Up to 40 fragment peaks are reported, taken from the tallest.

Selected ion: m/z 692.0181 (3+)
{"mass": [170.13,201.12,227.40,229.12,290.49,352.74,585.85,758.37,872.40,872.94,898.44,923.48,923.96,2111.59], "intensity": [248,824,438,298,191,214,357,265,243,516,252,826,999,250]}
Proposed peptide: DLTSDQEDAIRREVDAIK (prob. 0.60)
Peaks accounted for: 201.12 is a2, 229.12 is b2, 585.85 is y10^2+, 872.40 is b15^2+, 872.94 is y15^2+, 923.48 is y16^2+

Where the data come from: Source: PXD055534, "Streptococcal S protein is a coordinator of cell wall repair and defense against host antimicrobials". The biological source of the sample is Streptococcus pneumoniae D39. Recorded for this sample: strain: D39; material: cell lysate; medium: C+Y medium; time: exponential phase (OD600 0.2); extract: GFP-Trap pull-down. Enzyme used for proteolysis: trypsin. Source instrument: Orbitrap Exploris 480.